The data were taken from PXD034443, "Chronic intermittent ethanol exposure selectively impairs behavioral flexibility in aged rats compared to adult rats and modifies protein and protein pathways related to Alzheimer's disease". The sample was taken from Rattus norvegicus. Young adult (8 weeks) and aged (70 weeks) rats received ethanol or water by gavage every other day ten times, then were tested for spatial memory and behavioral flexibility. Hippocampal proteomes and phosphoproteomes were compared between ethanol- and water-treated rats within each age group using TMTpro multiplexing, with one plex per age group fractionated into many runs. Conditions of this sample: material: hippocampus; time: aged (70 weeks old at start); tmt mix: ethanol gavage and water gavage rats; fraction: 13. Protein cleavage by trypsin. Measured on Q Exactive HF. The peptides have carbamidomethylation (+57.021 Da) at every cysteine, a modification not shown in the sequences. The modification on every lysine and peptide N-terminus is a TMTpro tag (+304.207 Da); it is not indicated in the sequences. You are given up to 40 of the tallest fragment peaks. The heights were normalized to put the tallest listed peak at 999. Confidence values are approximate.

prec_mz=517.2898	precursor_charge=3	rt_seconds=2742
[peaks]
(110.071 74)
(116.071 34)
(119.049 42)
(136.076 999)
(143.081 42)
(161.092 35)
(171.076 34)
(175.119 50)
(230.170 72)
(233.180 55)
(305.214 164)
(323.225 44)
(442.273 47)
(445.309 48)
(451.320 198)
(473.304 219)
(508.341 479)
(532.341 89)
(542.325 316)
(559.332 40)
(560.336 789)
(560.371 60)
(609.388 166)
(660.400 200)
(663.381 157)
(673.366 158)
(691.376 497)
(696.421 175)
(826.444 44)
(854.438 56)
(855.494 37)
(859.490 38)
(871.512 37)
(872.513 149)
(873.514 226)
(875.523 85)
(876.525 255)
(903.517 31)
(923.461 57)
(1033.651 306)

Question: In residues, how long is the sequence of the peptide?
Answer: Residue count: 9.

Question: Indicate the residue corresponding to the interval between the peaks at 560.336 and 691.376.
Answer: The difference is 131.040, which corresponds to methionine (M), residue mass 131.040.

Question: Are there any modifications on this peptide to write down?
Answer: No, none.

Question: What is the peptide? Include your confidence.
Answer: PASMYSTGK, probability 0.90

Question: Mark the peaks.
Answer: 451.320 y1+; 508.341 y2+; 609.388 y3+; 696.421 y4+; 859.490 y5+; 473.304 b2+; 560.336 b3+; 691.376 b4+; 854.438 b5+; 542.325 b3-H2O+; 673.366 b4-H2O+; 923.461 b6-H2O+; 445.309 a2+; 532.341 a3+; 663.381 a4+; 826.444 a5+; 136.076 immonium Y; 305.214 intact tag

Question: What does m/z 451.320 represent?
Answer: At m/z 451.320: y1+, corresponding to the last residue (K), charge 1+.

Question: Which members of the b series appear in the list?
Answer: b2, b3, b4 and b5.

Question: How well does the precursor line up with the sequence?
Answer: Theory gives m/z 517.2895; the error is then +0.6 ppm.